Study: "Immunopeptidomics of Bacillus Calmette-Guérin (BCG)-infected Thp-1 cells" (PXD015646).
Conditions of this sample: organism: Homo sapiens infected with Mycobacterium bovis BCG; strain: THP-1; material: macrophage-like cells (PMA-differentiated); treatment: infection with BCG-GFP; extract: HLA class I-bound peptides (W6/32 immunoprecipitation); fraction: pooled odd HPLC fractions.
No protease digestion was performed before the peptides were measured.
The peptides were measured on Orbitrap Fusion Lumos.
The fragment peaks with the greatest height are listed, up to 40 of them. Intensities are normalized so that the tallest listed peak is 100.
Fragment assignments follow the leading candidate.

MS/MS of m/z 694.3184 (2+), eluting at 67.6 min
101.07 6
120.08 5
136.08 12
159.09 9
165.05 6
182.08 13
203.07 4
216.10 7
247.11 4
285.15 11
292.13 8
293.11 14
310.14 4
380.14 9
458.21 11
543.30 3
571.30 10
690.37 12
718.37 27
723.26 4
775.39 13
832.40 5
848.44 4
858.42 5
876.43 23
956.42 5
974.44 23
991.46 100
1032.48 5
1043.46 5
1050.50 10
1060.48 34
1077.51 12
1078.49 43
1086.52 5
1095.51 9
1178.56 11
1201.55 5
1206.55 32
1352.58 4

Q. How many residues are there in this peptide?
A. 11 amino acid residues.

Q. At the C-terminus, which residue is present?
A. Tyrosine, written Y.

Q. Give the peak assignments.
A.
y1 182.08
y2 310.14
y9 1086.52
y10 1201.55
b3 458.21
b4 571.30
b5 718.37
b6 775.39
b7 876.43
b8 991.46
b9 1078.49
b10 1206.55
y2-H2O 292.13
y2-NH3 293.11
y3-NH3 380.14
b7-H2O 858.42
b8-NH3 974.44
b9-H2O 1060.48
a4 543.30
a5 690.37
a7 848.44
a9 1050.50
a10 1178.56
int. DS 203.07
int. SQ 216.10
immonium Q 101.07
immonium F 120.08
immonium Y 136.08
immonium W 159.09

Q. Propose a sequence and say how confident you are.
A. WDRIFGTDSQY
Certainty: confident, 99%
Competing matches: none close

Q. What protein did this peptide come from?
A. Methylsterol monooxygenase 1 (MSMO1, Q15800, Homo sapiens), residues 268 to 278.